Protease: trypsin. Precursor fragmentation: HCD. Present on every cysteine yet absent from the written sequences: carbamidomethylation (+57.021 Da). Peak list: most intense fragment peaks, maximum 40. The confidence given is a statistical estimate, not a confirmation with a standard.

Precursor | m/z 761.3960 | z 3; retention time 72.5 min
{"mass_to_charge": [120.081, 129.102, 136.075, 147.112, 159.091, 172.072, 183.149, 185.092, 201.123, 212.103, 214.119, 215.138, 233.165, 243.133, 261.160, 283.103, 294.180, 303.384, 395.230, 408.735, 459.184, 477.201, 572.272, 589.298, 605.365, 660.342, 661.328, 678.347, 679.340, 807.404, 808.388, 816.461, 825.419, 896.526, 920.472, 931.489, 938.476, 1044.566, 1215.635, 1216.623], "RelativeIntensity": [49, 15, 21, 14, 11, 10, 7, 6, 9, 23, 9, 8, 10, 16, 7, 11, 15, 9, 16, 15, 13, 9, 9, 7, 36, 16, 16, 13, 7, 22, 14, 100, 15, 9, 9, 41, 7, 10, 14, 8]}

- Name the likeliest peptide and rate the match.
  QTYTLAFIEGNLDPNPITFK
P(correct): 99%

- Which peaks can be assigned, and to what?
  120.08 -> immonium F; 129.10 -> y1-H2O; 136.08 -> immonium Y; 147.11 -> y1; 172.07 -> internal GN; 212.10 -> b2-H2O; 215.14 -> internal TL; 233.17 -> internal FI-CO; 243.13 -> internal IE; 261.16 -> internal FI; 294.18 -> y2; 395.23 -> y3; 408.74 -> y7^2; 477.20 -> b4-NH3; 589.30 -> b5-H2O; 605.37 -> y5; 660.34 -> b6-H2O; 678.35 -> b6; 807.40 -> b7-H2O; 808.39 -> b7-NH3; 816.46 -> y7; 825.42 -> b7; 931.49 -> y8; 1044.57 -> y9; 1215.64 -> y11

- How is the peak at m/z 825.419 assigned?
  The ion b7 accounts for m/z 825.419: the first 7 residues (QTYTLAF), charge 1+.